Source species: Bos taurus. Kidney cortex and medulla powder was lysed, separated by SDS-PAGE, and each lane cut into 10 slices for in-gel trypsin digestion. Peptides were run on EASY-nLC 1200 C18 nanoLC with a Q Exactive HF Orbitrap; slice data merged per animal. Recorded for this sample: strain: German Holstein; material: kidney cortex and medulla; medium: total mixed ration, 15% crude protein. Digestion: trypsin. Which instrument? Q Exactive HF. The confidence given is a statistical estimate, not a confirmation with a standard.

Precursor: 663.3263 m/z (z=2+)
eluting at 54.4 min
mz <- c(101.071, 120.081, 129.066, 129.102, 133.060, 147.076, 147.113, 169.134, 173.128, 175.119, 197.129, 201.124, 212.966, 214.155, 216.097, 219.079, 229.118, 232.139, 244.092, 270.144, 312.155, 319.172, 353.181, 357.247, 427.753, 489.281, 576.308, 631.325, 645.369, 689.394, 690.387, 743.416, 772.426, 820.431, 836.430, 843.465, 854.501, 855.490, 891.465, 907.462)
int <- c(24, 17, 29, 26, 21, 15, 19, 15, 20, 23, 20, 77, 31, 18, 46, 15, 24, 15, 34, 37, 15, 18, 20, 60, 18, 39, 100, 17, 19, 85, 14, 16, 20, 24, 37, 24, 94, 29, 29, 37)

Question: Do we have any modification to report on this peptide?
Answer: Yes, the peptide is modified: oxidation on M6.

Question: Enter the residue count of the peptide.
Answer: 13 residues.

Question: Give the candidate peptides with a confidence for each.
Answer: LSSMAM(ox)ISGLSGR, highly likely, 85%; else none of these, less likely, 15%

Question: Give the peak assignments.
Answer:
173.128,a2
175.119,y1
201.124,b2
232.139,y2
270.144,b3-H2O
319.172,y3
489.281,y5
576.308,y6
689.394,y7
772.426,y8-CH4SO
836.430,y8
843.465,y9-CH4SO
907.462,y9

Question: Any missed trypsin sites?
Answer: None.

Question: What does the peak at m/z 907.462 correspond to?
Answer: m/z 907.462, ion y9, the last 9 residues (AMISGLSGR), charge 1+.

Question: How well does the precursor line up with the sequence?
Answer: Calculation gives m/z 663.3312, hence an error of -7.4 ppm.

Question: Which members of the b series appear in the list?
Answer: b2.